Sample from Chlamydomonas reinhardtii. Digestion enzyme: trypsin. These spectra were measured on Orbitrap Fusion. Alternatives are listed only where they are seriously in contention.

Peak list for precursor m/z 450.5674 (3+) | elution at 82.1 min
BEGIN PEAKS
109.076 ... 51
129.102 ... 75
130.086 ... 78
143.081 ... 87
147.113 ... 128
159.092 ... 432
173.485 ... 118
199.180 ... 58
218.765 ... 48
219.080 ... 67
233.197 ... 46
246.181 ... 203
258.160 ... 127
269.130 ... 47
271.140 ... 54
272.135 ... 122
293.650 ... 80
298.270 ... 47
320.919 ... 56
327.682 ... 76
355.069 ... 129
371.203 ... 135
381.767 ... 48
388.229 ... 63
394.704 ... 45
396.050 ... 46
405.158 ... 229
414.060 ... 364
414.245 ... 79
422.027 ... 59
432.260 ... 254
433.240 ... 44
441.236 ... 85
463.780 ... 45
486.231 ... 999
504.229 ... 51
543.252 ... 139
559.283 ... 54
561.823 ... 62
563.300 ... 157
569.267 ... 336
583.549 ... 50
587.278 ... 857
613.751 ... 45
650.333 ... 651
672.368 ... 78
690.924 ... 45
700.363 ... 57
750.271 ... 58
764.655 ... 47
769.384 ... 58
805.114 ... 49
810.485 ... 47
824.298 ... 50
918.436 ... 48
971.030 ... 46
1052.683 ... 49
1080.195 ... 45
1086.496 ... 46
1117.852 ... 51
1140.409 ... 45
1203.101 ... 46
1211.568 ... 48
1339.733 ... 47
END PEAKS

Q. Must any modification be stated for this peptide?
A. No modification to report.

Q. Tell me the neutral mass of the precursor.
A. The calculation (m/z − 1.00728) × 3 returns 1348.680 Da.

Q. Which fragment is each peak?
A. 147.113 y1 +K, 246.181 y2 +V, 432.260 y3 +W, 563.300 y4 +M, 650.333 y5 +S, 272.135 b2 +RD, 371.203 b3 +V, 486.231 b4 +D, 587.278 b5 +T, 700.363 b6 +L, 918.436 b8 +SM, 129.102 y1-H2O, 130.086 y1-NH3, 569.267 b5-H2O, 769.384 b7-H2O, 1086.496 b9-H2O, 559.283 a5, 672.368 a6, 219.080 internal-SM, 405.158 internal-SMW, 504.229 internal-SMWV, 159.092 imm W

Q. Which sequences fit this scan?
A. RDVDTLSMWVK (0.99)